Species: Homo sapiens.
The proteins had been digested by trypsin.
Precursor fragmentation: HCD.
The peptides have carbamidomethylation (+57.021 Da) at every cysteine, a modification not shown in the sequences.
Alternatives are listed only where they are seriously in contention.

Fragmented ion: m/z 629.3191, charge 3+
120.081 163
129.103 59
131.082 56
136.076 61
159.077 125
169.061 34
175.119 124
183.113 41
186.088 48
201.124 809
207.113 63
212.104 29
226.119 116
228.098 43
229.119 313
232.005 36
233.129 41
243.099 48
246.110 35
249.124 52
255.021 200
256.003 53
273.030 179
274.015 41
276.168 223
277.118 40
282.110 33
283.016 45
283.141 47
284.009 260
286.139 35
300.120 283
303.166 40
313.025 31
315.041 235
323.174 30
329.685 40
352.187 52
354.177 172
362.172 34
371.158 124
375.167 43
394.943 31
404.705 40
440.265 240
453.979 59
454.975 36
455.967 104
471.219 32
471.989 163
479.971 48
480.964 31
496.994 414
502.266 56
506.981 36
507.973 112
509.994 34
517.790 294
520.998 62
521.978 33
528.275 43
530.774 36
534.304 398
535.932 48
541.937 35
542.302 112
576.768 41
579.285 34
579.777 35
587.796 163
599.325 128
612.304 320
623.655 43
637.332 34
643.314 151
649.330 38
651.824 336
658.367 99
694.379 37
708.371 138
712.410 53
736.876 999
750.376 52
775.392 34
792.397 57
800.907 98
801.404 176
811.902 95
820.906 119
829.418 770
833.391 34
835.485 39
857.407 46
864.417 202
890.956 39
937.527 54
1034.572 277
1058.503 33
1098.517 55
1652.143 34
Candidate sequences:
1. DLGQGIQNSVTDRPETR	99%
PTMs: none
Share of listed intensity explained: 41%
Bond coverage: 11 of 16
Source protein: Regulatory solute carrier protein family 1 member 1 (RSC1A1, Q92681)
Protein's organism: Homo sapiens
Observed mass: 1884.935 Da
Stretches of unproven order: D1-L2, S9-D12, P14-E15
Marked peaks:
y1	175.119
y2	276.168
y4	502.266
y5	658.367
y5^2+	329.685
y9^2+	530.774
y10^2+	587.796
y11^2+	651.824
y12^2+	708.371
y13^2+	736.876
y14^2+	800.907
y15^2+	829.418
b2	229.119
b3	286.139
b5	471.219
y7-NH3	857.407
y10-NH3^2+	579.285
y11-NH3^2+	643.314
y14-NH3^2+	792.397
y15-NH3^2+	820.906
a2	201.124
y14^2+ iso1	801.404